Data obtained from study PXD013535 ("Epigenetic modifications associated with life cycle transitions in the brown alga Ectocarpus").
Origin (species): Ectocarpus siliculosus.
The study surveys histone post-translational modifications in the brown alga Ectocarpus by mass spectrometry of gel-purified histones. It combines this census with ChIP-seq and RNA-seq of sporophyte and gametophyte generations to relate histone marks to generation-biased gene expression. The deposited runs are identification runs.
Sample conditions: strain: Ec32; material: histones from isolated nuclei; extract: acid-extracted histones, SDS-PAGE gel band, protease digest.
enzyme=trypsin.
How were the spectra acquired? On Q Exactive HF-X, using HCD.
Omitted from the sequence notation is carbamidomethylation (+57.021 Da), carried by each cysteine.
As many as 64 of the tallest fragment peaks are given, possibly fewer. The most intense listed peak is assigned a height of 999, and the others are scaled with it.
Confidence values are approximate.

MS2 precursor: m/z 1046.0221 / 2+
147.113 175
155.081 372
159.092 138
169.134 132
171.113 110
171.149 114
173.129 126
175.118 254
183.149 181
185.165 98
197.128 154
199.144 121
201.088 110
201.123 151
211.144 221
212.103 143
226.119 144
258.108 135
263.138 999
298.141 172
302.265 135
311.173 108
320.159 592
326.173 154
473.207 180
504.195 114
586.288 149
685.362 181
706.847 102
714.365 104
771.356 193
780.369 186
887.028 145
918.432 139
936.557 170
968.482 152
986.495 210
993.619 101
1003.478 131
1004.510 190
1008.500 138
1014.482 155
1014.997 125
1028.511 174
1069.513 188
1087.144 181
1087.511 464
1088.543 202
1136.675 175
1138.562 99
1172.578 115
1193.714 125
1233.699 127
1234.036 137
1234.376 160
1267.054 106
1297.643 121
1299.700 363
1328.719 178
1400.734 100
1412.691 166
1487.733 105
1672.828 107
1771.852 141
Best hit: VASQDEDKLTPLDM[+15.9949]LVGPF
Estimated confidence: very strong
Formula: C92H147N21O32S | Calculated monoisotopic mass: 2090.0242 Da | Matched intensity: 42% | Organism: Ectocarpus siliculosus | Precursor neutral mass: 2090.030 Da | Termini: one end was not made by the enzyme
Annotated peaks:
mz,ion
171.113,b2
263.138,y2
320.159,y3
326.173,internal-PLD
473.207,internal-PLDM[+15.9949]
586.288,internal-PLDM[+15.9949]L
685.362,internal-PLDM[+15.9949]LV
706.847,b13++
771.356,b14-H2O++
780.369,b14++
968.482,b9-H2O
986.495,b9
1004.510,y9
1069.513,b10-H2O
1087.511,b10
1297.643,b12
1328.719,y12-H2O
1412.691,b13
1672.828,b15
1771.852,b16